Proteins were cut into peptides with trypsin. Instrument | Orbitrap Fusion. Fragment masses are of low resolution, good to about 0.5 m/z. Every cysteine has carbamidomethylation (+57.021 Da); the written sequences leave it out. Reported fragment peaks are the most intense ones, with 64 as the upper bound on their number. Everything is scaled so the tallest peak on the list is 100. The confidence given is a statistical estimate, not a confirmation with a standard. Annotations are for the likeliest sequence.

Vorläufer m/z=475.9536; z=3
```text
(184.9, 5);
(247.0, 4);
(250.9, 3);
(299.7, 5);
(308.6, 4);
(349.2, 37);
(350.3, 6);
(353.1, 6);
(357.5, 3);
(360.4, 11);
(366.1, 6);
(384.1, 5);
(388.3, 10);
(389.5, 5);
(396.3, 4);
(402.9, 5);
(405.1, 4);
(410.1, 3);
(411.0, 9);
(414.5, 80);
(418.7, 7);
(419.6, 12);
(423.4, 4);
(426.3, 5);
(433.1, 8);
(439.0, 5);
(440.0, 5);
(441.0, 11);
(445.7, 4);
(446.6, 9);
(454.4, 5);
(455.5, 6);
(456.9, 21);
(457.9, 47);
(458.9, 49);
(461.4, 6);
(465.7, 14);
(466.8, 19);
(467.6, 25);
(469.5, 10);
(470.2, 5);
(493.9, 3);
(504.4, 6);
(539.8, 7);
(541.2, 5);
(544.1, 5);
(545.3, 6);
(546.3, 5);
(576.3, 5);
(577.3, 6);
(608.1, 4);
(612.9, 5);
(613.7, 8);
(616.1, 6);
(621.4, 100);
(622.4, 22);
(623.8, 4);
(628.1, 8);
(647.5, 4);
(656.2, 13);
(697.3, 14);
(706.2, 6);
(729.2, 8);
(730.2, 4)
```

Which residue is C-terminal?
That is lysine (K).

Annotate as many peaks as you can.
388.3 is y4 | 697.3 is y7 +PVL | 349.2 is y7++ | 621.4 is y13++ | 184.9 is b2 +AI | 616.1 is b7 | 729.2 is b8 +L | 730.2 is b8 isotope

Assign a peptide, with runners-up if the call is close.
AIPGGYGLPVLGAIK [strong, 90%]

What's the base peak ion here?
That peak, m/z 621.4, is y13++: the last 13 residues (PGGYGLPVLGAIK), charge 2+.

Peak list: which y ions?
y4, y7 and y13.

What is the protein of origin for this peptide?
Uncharacterized protein (KP509_21G072300, A0A8T2SBT5), residues 77 to 91.

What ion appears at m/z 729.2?
That peak, m/z 729.2, is b8: the first 8 residues (AIPGGYGL), charge 1+.